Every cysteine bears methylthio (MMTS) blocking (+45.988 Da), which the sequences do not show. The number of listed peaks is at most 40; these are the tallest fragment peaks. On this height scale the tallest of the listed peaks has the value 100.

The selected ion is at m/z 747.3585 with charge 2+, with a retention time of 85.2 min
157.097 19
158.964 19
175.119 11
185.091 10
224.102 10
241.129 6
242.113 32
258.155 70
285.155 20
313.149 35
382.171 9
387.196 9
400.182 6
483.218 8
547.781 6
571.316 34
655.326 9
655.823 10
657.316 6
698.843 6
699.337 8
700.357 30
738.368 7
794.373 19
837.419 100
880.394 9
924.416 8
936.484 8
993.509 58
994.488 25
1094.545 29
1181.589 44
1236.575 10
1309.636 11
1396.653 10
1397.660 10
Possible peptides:
#1 SSHSTRKSSSSDAR at M+1 (very likely)
Mods: none
Molecular formula: C56H97N23O25
Explained intensity: 16%
Backbone bonds with an ion: 4 of 13
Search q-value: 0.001
Species: Saccharomyces cerevisiae
Neutral mass: 1492.702 Da (M+1 peak)
Order not fixed by the main ion series: S1-H3, R6-A13
Peaks accounted for:
175.119  y1
993.509  y9
547.781  y10(2+)
1181.589  y11

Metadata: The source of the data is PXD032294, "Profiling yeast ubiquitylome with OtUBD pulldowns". The biological material was derived from Saccharomyces cerevisiae. Sample conditions: material: whole cell lysate, affinity pulldown eluate; medium: YPD; time: mid-exponential phase. Digestion: trypsin. Run on Q Exactive.